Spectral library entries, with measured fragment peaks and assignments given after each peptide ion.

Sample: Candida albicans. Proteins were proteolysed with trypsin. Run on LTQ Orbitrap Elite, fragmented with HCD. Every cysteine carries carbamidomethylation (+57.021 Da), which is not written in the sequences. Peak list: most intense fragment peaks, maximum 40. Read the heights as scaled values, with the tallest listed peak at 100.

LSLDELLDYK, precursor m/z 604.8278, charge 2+
(102.056 10) <Imm-E>
(110.072 30)
(120.082 90)
(129.103 35) <y1-H2O>
(130.087 18) <y1-NH3>
(136.077 36) <Imm-Y>
(147.114 36) <y1>
(155.119 11)
(157.135 7)
(159.093 10)
(173.130 100) <a2>
(175.120 17)
(183.114 16) <b2-H2O>
(185.130 7)
(188.072 10)
(199.181 8) <int. LL-CO>
(201.125 70) <b2>
(215.140 10) <int. EL-CO>
(227.177 8) <int. LL>
(229.119 21) <int. LD>
(233.166 10)
(243.135 9) <int. EL>
(245.078 26) <int. DE>
(296.198 9) <b3-H2O>
(310.178 57) <y2>
(316.152 9) <int. SLD>
(342.205 9) <int. LLD>
(358.163 30) <int. LDE>
(425.203 27) <y3>
(445.195 10) <int. SLDE>
(471.248 14) <int. LDEL>
(538.291 19) <y4>
(558.280 7) <b5>
(613.349 13)
(651.376 16) <y5>
(745.427 11)
(780.418 17) <y6>
(895.446 36) <y7>
(1008.530 24) <y8>
(1095.564 27) <y9>
Match probability: 99%

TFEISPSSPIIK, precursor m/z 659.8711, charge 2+
(101.072 8)
(102.056 6) <Imm-E>
(110.072 17)
(120.082 59) <Imm-F>
(129.103 29) <y1-H2O>
(130.087 11) <y1-NH3>
(132.082 9)
(136.076 20)
(147.114 19) <y1>
(159.092 7)
(159.113 6)
(173.130 6) <int. IS-CO>
(175.120 14)
(183.150 6) <int. PI-CO>
(185.093 6) <int. SP>
(197.129 7)
(201.125 9) <int. IS>
(211.146 7) <int. PI>
(215.140 14)
(219.114 6)
(221.130 100) <a2>
(249.100 9)
(249.124 58) <b2>
(260.198 8) <y2>
(261.158 14)
(267.111 10)
(277.120 11) <int. FE>
(312.157 6)
(338.147 7)
(374.242 6)
(378.168 31) <b3>
(470.337 19) <y4>
(482.264 6) <int. PSSPI>
(547.304 9)
(662.329 68)
(741.455 28) <y7>
(755.447 16)
(828.486 34) <y8>
(941.573 11) <y9>
(1070.615 12) <y10>
Match probability: 99%

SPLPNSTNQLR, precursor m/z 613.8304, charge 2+
(102.056 7)
(104.054 7)
(110.072 82)
(129.103 19)
(130.087 8)
(136.076 9)
(147.114 27)
(157.098 29) <a2>
(159.092 33)
(167.094 7)
(175.120 25) <y1>
(185.093 45) <b2>
(185.166 9)
(195.089 23)
(212.104 7)
(213.161 22)
(242.151 17)
(246.157 13)
(258.125 9)
(260.198 10)
(280.166 7) <b3-H2O>
(284.198 33)
(298.181 8) <b3>
(333.194 46)
(355.236 15)
(373.283 8)
(385.255 7)
(404.231 32)
(442.284 9)
(465.246 23) <y8++>
(470.278 7)
(517.316 9)
(616.385 100)
(718.388 11) <y6>
(745.404 9)
(832.432 13) <y7>
(929.485 71) <y8>
(1031.498 7)
(1042.570 8) <y9>
(1088.518 20)
Match probability: 99%

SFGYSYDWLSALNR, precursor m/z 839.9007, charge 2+
(110.072 7)
(120.082 60) <Imm-F>
(129.103 8)
(136.077 81) <Imm-Y>
(159.092 16) <Imm-W>
(175.120 25) <y1>
(187.145 8)
(193.098 21) <int. GY-CO>
(207.114 100) <a2>
(215.140 16)
(221.094 8) <int. GY>
(223.109 9) <int. YS-CO>
(235.109 48) <b2>
(243.134 8)
(251.104 10) <int. YS>
(272.138 7) <y2-NH3>
(288.205 27)
(289.164 10) <y2>
(292.131 46) <b3>
(308.126 10) <int. GYS>
(310.214 9)
(344.184 9)
(366.132 7) <int. SYD>
(402.250 9) <y3>
(427.199 11)
(436.222 6)
(457.269 11)
(473.288 13) <y4>
(560.319 48) <y5>
(673.402 31) <y6>
(716.363 19)
(817.409 17)
(859.484 49) <y7>
(951.511 10)
(974.513 36) <y8>
(989.460 24)
(1088.529 10)
(1137.576 27) <y9>
(1224.609 52) <y10>
(1444.696 21) <y12>
Match probability: 99%

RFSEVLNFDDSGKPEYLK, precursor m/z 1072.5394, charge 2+
(119.065 14)
(119.177 11)
(129.103 18) <y1-H2O>
(136.076 13) <Imm-Y>
(147.114 11) <y1>
(169.098 10)
(175.120 14)
(226.120 7)
(227.104 19)
(256.131 8)
(292.130 9)
(298.142 31)
(385.174 14)
(390.168 21) <int. PEY>
(423.260 11) <y3>
(461.205 13)
(503.254 8) <int. PEYL>
(520.253 10) <b4>
(548.237 7)
(589.265 11)
(615.281 10)
(619.325 8) <b5>
(633.293 8)
(649.361 40) <y5>
(732.409 8) <b6>
(738.317 30)
(830.448 9)
(846.453 8) <b7>
(921.507 6) <y8>
(956.545 33)
(1003.474 8)
(1054.544 11)
(1063.539 8) <precursor-H2O++>
(1064.036 13) <precursor-NH3++>
(1074.536 100)
(1108.549 13) <b9>
(1223.577 20) <b10>
(1367.622 7) <b12>
(1384.657 13)
(1495.727 27) <b13>
Match probability: 99%